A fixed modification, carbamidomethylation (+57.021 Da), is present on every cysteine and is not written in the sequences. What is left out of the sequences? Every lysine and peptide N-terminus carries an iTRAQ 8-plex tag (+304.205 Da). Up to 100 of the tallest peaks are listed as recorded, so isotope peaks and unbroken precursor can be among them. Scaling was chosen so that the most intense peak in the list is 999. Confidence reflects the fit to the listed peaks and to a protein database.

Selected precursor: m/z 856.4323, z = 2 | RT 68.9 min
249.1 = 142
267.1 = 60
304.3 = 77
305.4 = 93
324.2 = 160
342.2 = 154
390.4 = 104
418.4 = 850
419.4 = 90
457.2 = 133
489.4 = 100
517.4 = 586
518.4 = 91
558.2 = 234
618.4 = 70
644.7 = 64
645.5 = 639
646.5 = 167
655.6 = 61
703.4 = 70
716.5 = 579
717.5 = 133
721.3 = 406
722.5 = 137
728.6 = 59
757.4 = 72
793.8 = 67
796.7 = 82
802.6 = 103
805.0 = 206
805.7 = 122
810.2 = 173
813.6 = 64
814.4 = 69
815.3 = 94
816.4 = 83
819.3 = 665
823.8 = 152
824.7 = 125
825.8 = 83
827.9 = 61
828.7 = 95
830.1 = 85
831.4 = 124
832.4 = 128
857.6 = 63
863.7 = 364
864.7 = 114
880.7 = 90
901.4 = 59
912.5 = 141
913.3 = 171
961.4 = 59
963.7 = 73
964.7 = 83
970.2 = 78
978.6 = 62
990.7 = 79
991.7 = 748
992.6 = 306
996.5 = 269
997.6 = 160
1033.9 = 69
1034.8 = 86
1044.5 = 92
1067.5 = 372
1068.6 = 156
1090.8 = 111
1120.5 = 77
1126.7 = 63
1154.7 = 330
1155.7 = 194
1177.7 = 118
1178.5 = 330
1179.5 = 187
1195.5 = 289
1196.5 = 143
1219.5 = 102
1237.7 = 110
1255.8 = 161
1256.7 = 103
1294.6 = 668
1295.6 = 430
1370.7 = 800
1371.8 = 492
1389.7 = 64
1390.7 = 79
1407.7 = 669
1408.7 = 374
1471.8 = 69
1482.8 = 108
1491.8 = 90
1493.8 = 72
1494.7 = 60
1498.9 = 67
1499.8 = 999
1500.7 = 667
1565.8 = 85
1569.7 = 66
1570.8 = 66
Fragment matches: y3 = 342.2, y4 = 457.2, y5 = 558.2, y6 = 721.3, y8 = 996.5, y9 = 1067.5, y10 = 1195.5, y11 = 1294.6, b1 = 418.4, b2 = 517.4, b3 = 645.5, b4 = 716.5, b5 = 863.7, b6 = 991.7, b7 = 1154.7, b8 = 1255.8, b9 = 1370.7, b10 = 1499.8, b11(2+) = 819.3, y3-H2O = 324.2, y6-H2O = 703.4, y7-H2O = 831.4, y8-H2O = 978.6, y10-NH3 = 1178.5, b8-H2O = 1237.7, b10-NH3 = 1482.8, a1 = 390.4, a2 = 489.4, a6 = 963.7, a7 = 1126.7, a10 = 1471.8, b1 M+1 = 419.4, b2 M+1 = 518.4, b3 M+1 = 646.5, b4 M+1 = 717.5, y6 M+1 = 722.5, b5 M+1 = 864.7, b6 M+1 = 992.6, y8 M+1 = 997.6, y9 M+1 = 1068.6, b7 M+1 = 1155.7, y10-NH3 M+1 = 1179.5, y10 M+1 = 1196.5, b8 M+1 = 1256.7, y11 M+1 = 1295.6, b9 M+1 = 1371.8, b10 M+1 = 1500.7
Best candidate: LVQAFQYTDEHG
P(correct): 99%
Competing matches: none
Elemental formula: C70[13C]7H114N19[15N]O24
Precursor mass error: -1.1 ppm
Matched intensity: 71%
Backbone bonds with an ion: 11 of 11
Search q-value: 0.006
Peptide ends: one end was not made by the enzyme
Stretches of unproven order: none

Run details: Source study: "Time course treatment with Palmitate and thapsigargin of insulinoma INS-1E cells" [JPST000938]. The sample was obtained from Rattus rattus. Experimental condition: material: INS-1E insulinoma cells; strain: INS-1E. Peptides were produced with trypsin as the protease. Spectra were recorded on LTQ Orbitrap Velos using CID fragmentation. Low-resolution MS/MS; allow 0.5 m/z on fragment masses.